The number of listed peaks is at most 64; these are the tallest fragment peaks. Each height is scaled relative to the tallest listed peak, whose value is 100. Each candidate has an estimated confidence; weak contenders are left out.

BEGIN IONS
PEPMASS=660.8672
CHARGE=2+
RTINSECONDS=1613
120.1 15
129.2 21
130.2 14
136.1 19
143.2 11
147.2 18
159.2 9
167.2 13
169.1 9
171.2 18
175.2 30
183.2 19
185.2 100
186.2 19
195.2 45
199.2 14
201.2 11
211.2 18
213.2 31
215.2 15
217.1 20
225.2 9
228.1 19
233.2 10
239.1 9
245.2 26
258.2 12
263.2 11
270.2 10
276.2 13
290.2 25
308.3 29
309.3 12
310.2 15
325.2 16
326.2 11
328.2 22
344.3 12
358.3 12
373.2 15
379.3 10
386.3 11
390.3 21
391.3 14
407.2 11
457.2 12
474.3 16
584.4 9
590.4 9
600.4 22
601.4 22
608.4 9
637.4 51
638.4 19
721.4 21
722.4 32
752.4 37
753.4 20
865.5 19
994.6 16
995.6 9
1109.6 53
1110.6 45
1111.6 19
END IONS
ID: HGLVSLNPLNEK
Confidence: very high, 98%
Other candidates: none found
Modified residues: none; Molecular formula: C58H97N17O18; Calculated mass: 1319.7197 Da; Mass error: +0.1 ppm; Cleavages seen: 7 of 11; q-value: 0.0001; Source protein: GrpE protein homolog (LOC551769, A0A7M7GSS6); Location: 179-190; Order not shown by the fragments: H1-G2, S5-N7, P8-L9
Ions assigned: y1-H2O+ = 129.2; y1+ = 147.2; a2+ = 167.2; b2+ = 195.2; y2-H2O+ = 258.2; y2+ = 276.2; b3-H2O+ = 290.2; b3+ = 308.3; y3-NH3+ = 373.2; a4+ = 379.3; y3+ = 390.3; b4+ = 407.2; y5+ = 600.4; b7+ = 721.4

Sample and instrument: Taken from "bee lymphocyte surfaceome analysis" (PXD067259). The sample comes from Apis mellifera. The study maps the cell surface proteome (surfaceome) of honey bee hemocytes to catalogue proteins that mediate immune cell interactions. Hemocytes were shaved with trypsin to release surface peptides, which were analysed by shotgun proteomics alongside transcriptomics. Experimental condition: material: hemocytes; extract: cell-surface tryptic shaving peptides. Enzyme used for proteolysis: trypsin. The instrument in this experiment was Orbitrap Exploris 240; ions were fragmented by HCD. Low-resolution MS/MS; allow 0.5 m/z on fragment masses.